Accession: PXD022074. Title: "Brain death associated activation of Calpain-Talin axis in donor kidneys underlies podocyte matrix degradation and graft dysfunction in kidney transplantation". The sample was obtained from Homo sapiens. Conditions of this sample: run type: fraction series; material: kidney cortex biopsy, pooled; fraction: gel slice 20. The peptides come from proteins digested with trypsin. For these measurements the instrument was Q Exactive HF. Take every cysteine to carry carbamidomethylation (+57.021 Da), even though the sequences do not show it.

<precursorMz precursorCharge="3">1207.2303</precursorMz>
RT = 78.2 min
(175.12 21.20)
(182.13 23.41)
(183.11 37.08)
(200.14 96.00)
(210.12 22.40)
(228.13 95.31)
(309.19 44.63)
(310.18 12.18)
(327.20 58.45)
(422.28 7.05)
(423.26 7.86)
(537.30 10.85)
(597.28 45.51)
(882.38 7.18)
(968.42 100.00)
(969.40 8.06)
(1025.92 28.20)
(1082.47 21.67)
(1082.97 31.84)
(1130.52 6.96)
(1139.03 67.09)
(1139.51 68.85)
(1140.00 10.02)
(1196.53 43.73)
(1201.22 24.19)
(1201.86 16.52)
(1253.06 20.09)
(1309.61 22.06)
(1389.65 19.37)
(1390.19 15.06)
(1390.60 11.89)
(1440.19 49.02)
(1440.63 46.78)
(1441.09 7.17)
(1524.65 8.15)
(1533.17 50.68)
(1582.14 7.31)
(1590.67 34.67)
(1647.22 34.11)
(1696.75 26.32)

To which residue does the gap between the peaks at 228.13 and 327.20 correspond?
Taking the difference yields 99.07, in agreement with valine (V), residue mass 99.07.

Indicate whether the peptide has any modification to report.
Negative.

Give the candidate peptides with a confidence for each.
QVVIDGETCLLDILDTAGQEEYSAMRDQYMR
Confidence: almost certain

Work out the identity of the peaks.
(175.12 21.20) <y1>
(182.13 23.41) <none>
(183.11 37.08) <none>
(200.14 96.00) <a2>
(210.12 22.40) <b2-18>
(228.13 95.31) <b2>
(309.19 44.63) <b3-18>
(310.18 12.18) <b3-17>
(327.20 58.45) <b3>
(422.28 7.05) <b4-18>
(423.26 7.86) <b4-17>
(537.30 10.85) <b5-18>
(597.28 45.51) <y4>
(882.38 7.18) <y14^2>
(968.42 100.00) <y16^2>
(969.40 8.06) <none>
(1025.92 28.20) <y17^2>
(1082.47 21.67) <y18^2>
(1082.97 31.84) <y18^2 13C>
(1130.52 6.96) <y19-17^2>
(1139.03 67.09) <y19^2>
(1139.51 68.85) <y9-18>
(1140.00 10.02) <none>
(1196.53 43.73) <y20^2>
(1201.22 24.19) <prec-18^3>
(1201.86 16.52) <none>
(1253.06 20.09) <y21^2>
(1309.61 22.06) <y22^2>
(1389.65 19.37) <y23^2>
(1390.19 15.06) <none>
(1390.60 11.89) <none>
(1440.19 49.02) <none>
(1440.63 46.78) <none>
(1441.09 7.17) <none>
(1524.65 8.15) <y26-17^2>
(1533.17 50.68) <y26^2>
(1582.14 7.31) <none>
(1590.67 34.67) <y27^2>
(1647.22 34.11) <y28^2>
(1696.75 26.32) <y29^2>